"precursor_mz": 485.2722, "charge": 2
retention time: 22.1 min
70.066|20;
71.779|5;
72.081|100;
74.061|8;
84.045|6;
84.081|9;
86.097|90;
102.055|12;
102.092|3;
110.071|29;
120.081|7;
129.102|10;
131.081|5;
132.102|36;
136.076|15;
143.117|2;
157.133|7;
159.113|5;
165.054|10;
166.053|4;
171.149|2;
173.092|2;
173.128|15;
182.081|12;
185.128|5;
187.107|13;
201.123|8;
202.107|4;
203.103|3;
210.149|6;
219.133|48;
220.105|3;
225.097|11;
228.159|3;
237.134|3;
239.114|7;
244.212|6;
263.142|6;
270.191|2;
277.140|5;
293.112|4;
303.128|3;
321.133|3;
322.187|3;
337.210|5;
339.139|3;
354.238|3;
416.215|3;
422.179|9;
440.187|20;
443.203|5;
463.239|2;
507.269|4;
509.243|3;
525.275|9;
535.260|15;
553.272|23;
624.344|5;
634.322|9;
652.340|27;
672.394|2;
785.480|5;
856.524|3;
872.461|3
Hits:
- HSNTIVVSL (99%)
PTMs: none; Share of listed intensity explained: 66%; Bonds covered: 7 of 8; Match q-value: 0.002; Protein: Syntaxin-5 (STX5, Q13190); Protein's organism: Homo sapiens; Neutral mass: 968.530 Da
Assigned peaks: 72.081 (V immonium) | 86.097 (L/I immonium) | 219.133 (y2) | 132.102 (y1) | 110.071 (H immonium) | 652.340 (b6) | 553.272 (b5) | 440.187 (b4) | 535.260 (b5-18) | 187.107 (int(VS)) | 225.097 (b2) | 525.275 (a5) | 422.179 (b4-18) | 201.123 (y2-18) | 74.061 (T immonium) | 277.140 (b5^2) | 159.113 (int(VS-28)) | 624.344 (a6) | 303.128 (int(SNT)) | 339.139 (b3) | 321.133 (b3-18) | 416.215 (int(SNTI))

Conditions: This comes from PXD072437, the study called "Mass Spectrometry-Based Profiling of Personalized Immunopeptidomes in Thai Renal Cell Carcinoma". The sample was taken from Homo sapiens. The peptides went into the measurement without being digested by a protease. Instrument used: Q Exactive HF.